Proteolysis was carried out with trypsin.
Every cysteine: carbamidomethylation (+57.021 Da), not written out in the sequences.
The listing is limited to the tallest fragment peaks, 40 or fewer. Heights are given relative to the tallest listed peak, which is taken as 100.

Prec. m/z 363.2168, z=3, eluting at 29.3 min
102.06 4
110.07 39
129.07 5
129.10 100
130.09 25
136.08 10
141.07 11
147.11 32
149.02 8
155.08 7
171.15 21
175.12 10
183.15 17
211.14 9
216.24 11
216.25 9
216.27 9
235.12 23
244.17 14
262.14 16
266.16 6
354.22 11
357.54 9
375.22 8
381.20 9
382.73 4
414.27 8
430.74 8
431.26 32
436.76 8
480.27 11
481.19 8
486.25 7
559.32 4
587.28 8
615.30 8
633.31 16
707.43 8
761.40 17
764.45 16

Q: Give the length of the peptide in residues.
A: Residues: 9.

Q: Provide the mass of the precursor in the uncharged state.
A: A neutral mass of 1086.629 Da follows from (m/z − 1.00728) × 3.

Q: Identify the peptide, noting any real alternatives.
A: KVVKEELDK [near certain]

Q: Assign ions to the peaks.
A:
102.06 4 imm(E)
110.07 39 unassigned
129.07 5 unassigned
129.10 100 y1-H2O
130.09 25 y1-NH3
136.08 10 unassigned
141.07 11 unassigned
147.11 32 y1
149.02 8 unassigned
155.08 7 unassigned
171.15 21 unassigned
175.12 10 unassigned
183.15 17 unassigned
211.14 9 b2-NH3
216.24 11 unassigned
216.25 9 unassigned
216.27 9 unassigned
235.12 23 unassigned
244.17 14 unassigned
262.14 16 y2
266.16 6 unassigned
354.22 11 unassigned
357.54 9 precursor-NH3 3+
375.22 8 y3
381.20 9 y6 2+
382.73 4 unassigned
414.27 8 unassigned
430.74 8 y7 2+
431.26 32 unassigned
436.76 8 unassigned
480.27 11 y8 2+
481.19 8 unassigned
486.25 7 y4-H2O
559.32 4 unassigned
587.28 8 unassigned
615.30 8 y5-H2O
633.31 16 y5
707.43 8 unassigned
761.40 17 y6
764.45 16 unassigned

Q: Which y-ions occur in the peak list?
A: y1, y2, y3, y5, y6, y7 and y8.